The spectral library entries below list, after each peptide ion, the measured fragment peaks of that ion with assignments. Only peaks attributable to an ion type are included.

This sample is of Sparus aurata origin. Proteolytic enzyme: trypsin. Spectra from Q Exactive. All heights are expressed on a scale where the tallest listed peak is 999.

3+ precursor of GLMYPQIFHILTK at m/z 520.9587
(110.071 147) (imm H)
(120.080 183) (imm F)
(129.102 199) (y(1)-H2O)
(130.086 127) (y(1)-NH3)
(136.075 316) (imm Y)
(143.117 999) (a(2))
(147.112 171) (y(1))
(171.112 226) (b(2))
(187.143 26) (internal-LT-CO)
(197.128 23) (internal-LT-H2O)
(198.122 81) (internal-PQ-CO)
(199.179 25) (internal-IL-CO)
(215.138 30) (internal-LT)
(226.117 379) (internal-PQ)
(227.174 21) (internal-IL)
(230.149 36) (y(2)-H2O)
(233.127 40) (internal-YP-CO)
(248.159 189) (y(2))
(251.149 31) (internal-HI)
(261.122 22) (internal-YP)
(267.114 407) (internal-MY-CO)
(285.132 43) (internal-FH)
(295.109 46) (internal-MY)
(302.152 73) (b(3))
(339.201 114) (internal-PQI)
(361.242 93) (y(3))
(364.233 21) (internal-HIL)
(398.216 146) (internal-IFH)
(474.325 73) (y(4))
(486.268 28) (internal-PQIF)
(491.294 39) (y(8)-H2O(2+))
(491.787 73) (y(8)-NH3(2+))
(500.300 28) (y(8)(2+))
(511.300 59) (internal-IFHI)
(548.826 413) (y(9)(2+))
(611.384 96) (y(5))
(623.326 141) (internal-PQIFH)
(630.357 48) (y(10)(2+))
(736.409 106) (internal-PQIFHI)
(758.451 180) (y(6))
(871.535 211) (y(7))
(982.566 43) (y(8)-NH3)
(999.592 97) (y(8))
(1096.644 149) (y(9))
Chance of being right: 0.99

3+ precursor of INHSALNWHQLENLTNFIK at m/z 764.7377
(159.091 539) (imm W)
(185.128 124) (internal-AL)
(197.127 176) (internal-LT-H2O)
(200.139 216) (a(2))
(211.107 287) (b(2)-NH3)
(215.138 127) (internal-LT)
(216.097 257) (internal-TN)
(225.097 352) (internal-HS)
(228.133 412) (b(2))
(242.149 174) (internal-QL)
(244.092 155) (internal-EN)
(252.108 422) (internal-NH)
(260.196 447) (y(2))
(266.123 179) (internal-HQ)
(347.182 296) (b(3)-H2O)
(348.165 217) (b(3)-NH3)
(363.164 153) (internal-TNF)
(365.192 715) (b(3))
(407.263 290) (y(3))
(452.225 199) (b(4))
(505.250 136) (b(5)-H2O)
(521.307 312) (y(4))
(523.263 469) (b(5))
(537.266 206) (b(9)(2+))
(592.781 259) (b(10)-NH3(2+))
(601.292 288) (b(10)(2+))
(622.353 376) (y(5))
(636.346 161) (b(6))
(678.865 289) (y(11)(2+))
(689.022 466) (y(17)(3+))
(689.357 646) (y(17)(3+) iso1)
(722.356 303) (b(12)(2+))
(727.037 181) (y(18)(3+))
(733.359 132) (b(7)-NH3)
(735.438 170) (y(6))
(750.385 339) (b(7))
(759.058 297) (p-NH3(3+))
(770.866 161) (b(13)-NH3(2+))
(779.377 402) (b(13)(2+))
(827.409 150) (b(14)-NH3(2+))
(835.921 270) (b(14)(2+))
(849.480 407) (y(7))
(877.441 230) (b(15)-H2O(2+))
(919.442 194) (b(8)-NH3)
(920.985 242) (y(15)(2+))
(934.461 161) (b(16)-H2O(2+))
(934.957 228) (b(16)-NH3(2+))
(936.462 364) (b(8))
(943.462 321) (b(16)(2+))
(955.991 200) (y(16)-NH3(2+))
(964.502 582) (y(16)(2+))
(978.523 636) (y(8))
(1033.029 299) (y(17)(2+))
(1091.605 999) (y(9))
(1202.644 278) (y(10)-NH3)
(1219.664 728) (y(10))
(1356.728 244) (y(11))
Chance of being right: 0.99

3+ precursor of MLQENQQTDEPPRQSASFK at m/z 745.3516
(212.102 55) (internal-QT-H2O)
(216.097 123) (internal-QS)
(217.080 48) (internal-TD)
(217.136 999) (a(2))
(230.112 70) (internal-QT)
(240.096 78) (internal-QE-H2O)
(242.148 105) (internal-LQ)
(243.107 124) (internal-NQ)
(245.130 230) (b(2))
(258.107 124) (internal-QE)
(277.153 57) (y(2)-NH3)
(294.180 107) (y(2))
(354.139 99) (internal-QEN-H2O)
(371.191 48) (internal-LQE)
(372.149 110) (internal-QEN)
(373.188 164) (b(3))
(381.211 114) (y(3))
(500.208 49) (internal-QENQ)
(509.275 466) (y(9)(2+))
(564.790 92) (y(10)-H2O(2+))
(573.796 156) (y(10)(2+))
(631.312 78) (y(11)(2+))
(681.832 208) (y(12)(2+))
(736.855 118) (y(13)-H2O(2+))
(737.348 170) (y(13)-NH3(2+))
(800.888 55) (y(14)-H2O(2+))
(801.378 202) (y(14)-NH3(2+))
(809.888 75) (y(14)(2+))
(866.911 288) (y(15)(2+))
(920.492 57) (y(8))
(922.425 89) (y(16)-H2O(2+))
(922.924 196) (y(16)-NH3(2+))
(931.431 319) (y(16)(2+))
(986.457 105) (y(17)-H2O(2+))
(986.950 304) (y(17)-NH3(2+))
(995.459 184) (y(17)(2+))
(1000.515 60) (y(9)-NH3)
(1017.542 490) (y(9))
(1052.010 50) (y(18)(2+))
(1146.584 216) (y(10))
(1261.612 80) (y(11))
(1362.658 131) (y(12))
(1490.712 58) (y(13))
Chance of being right: 0.99

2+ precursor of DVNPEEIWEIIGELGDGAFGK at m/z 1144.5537
(159.091 120) (imm W)
(187.107 289) (a(2))
(199.107 163) (internal-PE-CO)
(204.133 165) (y(2))
(212.102 145) (internal-NP)
(215.101 249) (b(2))
(227.101 331) (internal-PE)
(300.154 87) (internal-IGE)
(329.145 131) (b(3))
(351.201 319) (y(3))
(356.143 618) (internal-PEE)
(357.176 114) (internal-GELG)
(422.237 172) (y(4))
(429.213 87) (internal-EIW)
(469.228 230) (internal-PEEI)
(470.186 224) (internal-NPEE)
(479.259 412) (y(5))
(555.239 95) (b(5))
(594.289 105) (y(6))
(651.305 426) (y(7))
(655.306 125) (internal-PEEIW)
(667.250 105) (b(6)-NH3)
(684.282 157) (b(6))
(764.391 340) (y(8))
(784.346 154) (internal-PEEIWE)
(797.365 250) (b(7))
(893.436 157) (y(9))
(950.452 999) (y(10))
(1063.535 651) (y(11))
(1112.486 228) (b(9))
(1176.619 439) (y(12))
(1287.655 140) (y(13)-H2O)
(1305.662 306) (y(13))
(1491.741 525) (y(14))
(1604.816 158) (y(15))
(1733.870 128) (y(16))
(1959.948 114) (y(18))
Chance of being right: 0.99